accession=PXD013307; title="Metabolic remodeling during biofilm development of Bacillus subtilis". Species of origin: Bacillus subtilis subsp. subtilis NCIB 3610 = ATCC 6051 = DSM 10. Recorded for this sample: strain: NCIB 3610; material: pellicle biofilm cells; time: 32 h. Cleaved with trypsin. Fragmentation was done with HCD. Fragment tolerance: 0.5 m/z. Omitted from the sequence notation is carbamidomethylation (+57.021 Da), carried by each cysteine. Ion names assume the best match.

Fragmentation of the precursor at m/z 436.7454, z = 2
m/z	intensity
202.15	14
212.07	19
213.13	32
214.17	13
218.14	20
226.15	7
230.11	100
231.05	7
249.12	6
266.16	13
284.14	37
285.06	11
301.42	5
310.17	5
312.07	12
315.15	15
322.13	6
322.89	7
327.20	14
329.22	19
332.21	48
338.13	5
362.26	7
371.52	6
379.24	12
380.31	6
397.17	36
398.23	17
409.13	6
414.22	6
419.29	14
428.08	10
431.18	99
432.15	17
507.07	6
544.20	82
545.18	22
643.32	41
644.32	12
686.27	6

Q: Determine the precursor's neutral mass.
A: 871.476 Da, which is the difference m/z − 1.00728 multiplied by 2.

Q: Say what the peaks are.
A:
y2 218.14
y3 332.21
y4 431.18
y5 544.20
y6 643.32
y6^2 322.13
y7^2 379.24
b2 230.11
b3 329.22
y3-NH3 315.15
b2-H2O 212.07
b2-NH3 213.13
b3-NH3 312.07
a2 202.15
p-H2O^2 428.08
y4+i 432.15
y5+i 545.18
y6+i 644.32

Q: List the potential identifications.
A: DNVIVNAK, probability 99%

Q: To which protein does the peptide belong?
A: Uncharacterized protein YwnB (ywnB, P71037), residues 171 to 178.

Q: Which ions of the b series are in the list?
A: b2 and b3.

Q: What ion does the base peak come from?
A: The peak at m/z 230.11 comes from b2, that is, the first 2 residues (DN), charge 1+.

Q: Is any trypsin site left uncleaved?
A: Count: 0.